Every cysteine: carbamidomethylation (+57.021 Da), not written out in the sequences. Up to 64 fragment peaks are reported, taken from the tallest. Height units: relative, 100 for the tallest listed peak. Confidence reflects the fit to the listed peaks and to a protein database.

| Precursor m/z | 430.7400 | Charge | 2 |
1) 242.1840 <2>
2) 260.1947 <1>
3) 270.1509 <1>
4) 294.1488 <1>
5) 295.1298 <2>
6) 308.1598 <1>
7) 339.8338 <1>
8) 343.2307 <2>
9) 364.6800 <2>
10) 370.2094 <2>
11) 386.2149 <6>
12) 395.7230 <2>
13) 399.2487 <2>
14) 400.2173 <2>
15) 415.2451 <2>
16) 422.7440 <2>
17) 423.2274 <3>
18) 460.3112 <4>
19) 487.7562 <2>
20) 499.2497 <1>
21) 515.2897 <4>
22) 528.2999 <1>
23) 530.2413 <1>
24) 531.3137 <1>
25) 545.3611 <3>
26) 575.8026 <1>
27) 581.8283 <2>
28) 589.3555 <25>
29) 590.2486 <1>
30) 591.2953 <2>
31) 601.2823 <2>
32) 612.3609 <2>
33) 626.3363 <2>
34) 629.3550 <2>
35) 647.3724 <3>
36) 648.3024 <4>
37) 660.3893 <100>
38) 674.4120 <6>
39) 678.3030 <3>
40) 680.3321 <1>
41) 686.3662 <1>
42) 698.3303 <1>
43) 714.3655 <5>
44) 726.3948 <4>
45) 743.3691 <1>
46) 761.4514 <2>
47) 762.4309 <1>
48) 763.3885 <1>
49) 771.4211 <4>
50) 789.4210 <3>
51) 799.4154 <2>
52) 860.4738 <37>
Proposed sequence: AEAEK(lac)IK
Estimated probability: 75%
Assignments: y2-H2O at 242.1840 | y2 at 260.1947 | y6-H2O^2 at 386.2149 | y3 at 460.3112 | int. EAEK(lac) at 530.2413 | y4 at 589.3555 | b5 at 601.2823 | y5 at 660.3893 | a6 at 686.3662 | b6 at 714.3655 | y6-H2O at 771.4211 | y6 at 789.4210 | prec at 860.4738

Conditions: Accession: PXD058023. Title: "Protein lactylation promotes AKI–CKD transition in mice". The analysed material came from Mus musculus. Sample conditions: material: kidney. Proteins were proteolysed with trypsin. The data come from timsTOF Pro. Fragments with a clear isotope pattern were recalculated as singly charged ions.